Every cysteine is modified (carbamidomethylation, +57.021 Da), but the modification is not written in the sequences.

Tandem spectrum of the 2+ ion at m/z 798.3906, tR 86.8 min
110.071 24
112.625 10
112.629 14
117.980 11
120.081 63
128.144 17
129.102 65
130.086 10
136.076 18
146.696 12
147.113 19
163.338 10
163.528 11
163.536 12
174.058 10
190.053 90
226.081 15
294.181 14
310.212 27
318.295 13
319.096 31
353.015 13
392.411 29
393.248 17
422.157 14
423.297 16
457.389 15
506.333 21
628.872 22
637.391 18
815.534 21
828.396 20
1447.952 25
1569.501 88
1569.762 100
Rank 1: [Acetyl]-M[Oxidation]EMTDDPLVLVFK
Estimated probability: 0.95
Formula: C71H114N14O23S2
Mass error: +2.7 ppm
Bond coverage: 7 of 12
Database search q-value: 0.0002
Measured neutral mass: 1594.767 Da
Order not shown by the fragments: M3-D6, P7-V9
Fragment ions:
190.053: b1
129.102: y1-H2O
120.081: imm(F)
319.096: b2
310.212: int. PLV
815.534: y7
506.333: y4
147.113: y1
393.248: y3
423.297: int. PLVL
294.181: y2
130.086: y1-NH3

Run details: The specimen is from Schistosoma mansoni. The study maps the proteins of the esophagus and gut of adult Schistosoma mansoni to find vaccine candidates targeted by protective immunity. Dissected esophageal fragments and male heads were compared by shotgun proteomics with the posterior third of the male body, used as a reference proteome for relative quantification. Recorded for this sample: material: esophageal fragment; time: adult, 45 days after mouse infection. The digest was prepared with trypsin.